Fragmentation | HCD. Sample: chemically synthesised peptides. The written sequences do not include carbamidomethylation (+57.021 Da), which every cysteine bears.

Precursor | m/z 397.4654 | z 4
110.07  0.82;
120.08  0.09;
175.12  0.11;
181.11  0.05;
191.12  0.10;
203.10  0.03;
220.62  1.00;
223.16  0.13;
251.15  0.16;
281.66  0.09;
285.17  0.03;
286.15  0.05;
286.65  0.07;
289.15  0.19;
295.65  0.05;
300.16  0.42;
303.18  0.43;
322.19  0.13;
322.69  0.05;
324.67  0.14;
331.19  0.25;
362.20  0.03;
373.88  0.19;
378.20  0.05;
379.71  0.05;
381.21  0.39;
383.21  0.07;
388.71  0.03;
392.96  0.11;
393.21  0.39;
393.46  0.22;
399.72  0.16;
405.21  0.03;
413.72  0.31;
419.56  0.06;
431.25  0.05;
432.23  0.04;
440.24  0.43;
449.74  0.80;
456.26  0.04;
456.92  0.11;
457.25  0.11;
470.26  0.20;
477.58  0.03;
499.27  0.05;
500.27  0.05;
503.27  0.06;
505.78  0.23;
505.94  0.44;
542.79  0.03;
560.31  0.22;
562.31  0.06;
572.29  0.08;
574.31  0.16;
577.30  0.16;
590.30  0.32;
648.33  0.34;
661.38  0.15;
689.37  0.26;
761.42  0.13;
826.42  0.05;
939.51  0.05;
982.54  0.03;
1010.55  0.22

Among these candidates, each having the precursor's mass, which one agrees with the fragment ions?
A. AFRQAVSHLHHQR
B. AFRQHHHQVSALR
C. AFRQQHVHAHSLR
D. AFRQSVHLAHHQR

Option: D; peptide: AFRQSVHLAHHQR. Ion types: b and y; matched: 15 for A, 6 for B, 6 for C and 29 for D.

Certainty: high, 99%
Annotation: 110.07: immonium H, 120.08: immonium F, 175.12: y1, 191.12: a2, 220.62: y3++, 223.16: int HL-CO, 251.15: int HL, 285.17: y2-H2O, 286.15: y2-NH3, 286.65: b5-H2O++, 289.15: y4++, 295.65: b5++, 300.16: y7+++, 303.18: y2, 322.19: int HLA, 324.67: y5++, 362.20: y9+++, 379.71: y12++++, 381.21: y6++, 383.21: b10+++, 392.96: prec-H2O++++, 393.21: prec-NH3++++, 393.46: prec-NH3++++ M+1, 405.21: b7-NH3++, 413.72: b7++, 432.23: int FRQ, 440.24: y3, 449.74: y7++, 456.92: y11+++, 457.25: y11+++ M+1, 470.26: b8++, 499.27: y8++, 503.27: b4, 505.78: b9++, 505.94: y12+++, 542.79: y9++, 562.31: a5, 572.29: b5-H2O, 574.31: b10++, 577.30: y4, 590.30: b5, 648.33: y5, 661.38: a6, 689.37: b6, 761.42: y6, 826.42: b7, 939.51: b8, 1010.55: b9